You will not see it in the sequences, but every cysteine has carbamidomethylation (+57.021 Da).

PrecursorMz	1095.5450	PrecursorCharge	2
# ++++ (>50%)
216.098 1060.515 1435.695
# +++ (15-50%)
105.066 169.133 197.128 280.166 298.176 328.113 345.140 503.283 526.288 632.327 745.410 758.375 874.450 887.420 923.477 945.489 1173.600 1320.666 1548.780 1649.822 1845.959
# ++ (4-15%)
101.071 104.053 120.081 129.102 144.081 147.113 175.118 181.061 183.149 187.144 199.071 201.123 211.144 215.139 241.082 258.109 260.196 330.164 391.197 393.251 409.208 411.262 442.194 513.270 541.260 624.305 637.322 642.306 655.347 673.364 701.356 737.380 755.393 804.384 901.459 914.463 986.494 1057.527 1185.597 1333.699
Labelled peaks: 147.11 = y1+, 260.20 = y2+, 503.28 = y4+, 632.33 = y5+, 745.41 = y6+, 874.45 = y7+, 945.49 = y8+, 1060.52 = y9+, 1173.60 = y10+, 1320.67 = y11+, 1435.70 = y12+, 1548.78 = y13+, 1649.82 = y14+, 1845.96 = y16+, 923.48 = y16++, 216.10 = b2+, 345.14 = b3+, 442.19 = b4+, 541.26 = b5+, 642.31 = b6+, 755.39 = b7+, 129.10 = y1-H2O+, 199.07 = b2-NH3+, 328.11 = b3-NH3+, 624.31 = b6-H2O+, 737.38 = b7-H2O+, 513.27 = a5+, 169.13 = internal PV-CO, 187.14 = internal TL-CO, 197.13 = internal PV, 201.12 = internal VT, 215.14 = internal TL, 258.11 = internal QE, 280.17 = internal PVT-H2O, 298.18 = internal PVT, 330.16 = internal TLD, 411.26 = internal PVTL, 526.29 = internal PVTLD, 101.07 = imm Q, 120.08 = imm F
Peptide: SQEPVTLDFLDAELENEIK
Confidence in the match: 0.99
Modifications: none
Chemical formula: C96H152N22O36
Monoisotopic mass: 2189.0740 Da
Bond coverage: 16 of 18
Measured neutral mass: 2189.075 Da
Residues whose order the peaks leave open: S1-Q2, N16-E17

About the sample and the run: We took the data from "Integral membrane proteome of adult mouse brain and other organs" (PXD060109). The sample was obtained from Mus musculus. Protease for the digest: trypsin.